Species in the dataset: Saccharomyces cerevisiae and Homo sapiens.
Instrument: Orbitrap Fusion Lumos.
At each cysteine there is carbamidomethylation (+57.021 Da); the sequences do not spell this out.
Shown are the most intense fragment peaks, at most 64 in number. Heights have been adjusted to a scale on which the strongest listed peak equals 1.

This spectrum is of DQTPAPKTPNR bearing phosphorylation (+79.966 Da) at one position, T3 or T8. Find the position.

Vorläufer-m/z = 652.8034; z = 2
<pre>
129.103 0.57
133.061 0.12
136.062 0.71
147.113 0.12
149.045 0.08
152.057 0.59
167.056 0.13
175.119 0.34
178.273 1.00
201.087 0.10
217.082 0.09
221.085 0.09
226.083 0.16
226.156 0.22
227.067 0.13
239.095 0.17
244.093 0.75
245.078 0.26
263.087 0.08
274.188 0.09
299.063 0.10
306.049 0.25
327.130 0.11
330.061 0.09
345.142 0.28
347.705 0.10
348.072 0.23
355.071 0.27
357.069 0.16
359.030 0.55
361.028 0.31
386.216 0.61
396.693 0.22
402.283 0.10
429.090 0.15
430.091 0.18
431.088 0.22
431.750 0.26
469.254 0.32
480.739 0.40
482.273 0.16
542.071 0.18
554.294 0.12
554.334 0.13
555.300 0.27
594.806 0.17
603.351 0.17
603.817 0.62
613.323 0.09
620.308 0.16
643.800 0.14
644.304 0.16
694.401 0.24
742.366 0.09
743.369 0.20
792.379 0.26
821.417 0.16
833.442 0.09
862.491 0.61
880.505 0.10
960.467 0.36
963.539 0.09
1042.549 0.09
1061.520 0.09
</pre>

DQTPAPKT[+79.9663]PNR, modified at T8. The ions b3+ at 345.142, y8++ at 480.739 and y8+ at 960.467 fit T8 and not T3.

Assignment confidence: confident, 99%
Peaks accounted for:
- 175.119: y1+
- 226.083: b2-H2O+
- 226.156: PK internal
- 227.067: b2-NH3+
- 244.093: b2+
- 327.130: b3-H2O+
- 345.142: b3+
- 347.705: y6-H3PO4++
- 386.216: y3+
- 396.693: y6++
- 431.750: y8-H3PO4++
- 469.254: y4-H3PO4+
- 480.739: y8++
- 482.273: y9-H3PO4++
- 603.817: p-H3PO4++
- 643.800: p-H2O++
- 644.304: p-H2O++ isotope
- 694.401: y6-H3PO4+
- 792.379: y6+
- 821.417: b8-H3PO4+
- 862.491: y8-H3PO4+
- 960.467: y8+
- 963.539: y9-H3PO4+
- 1061.520: y9+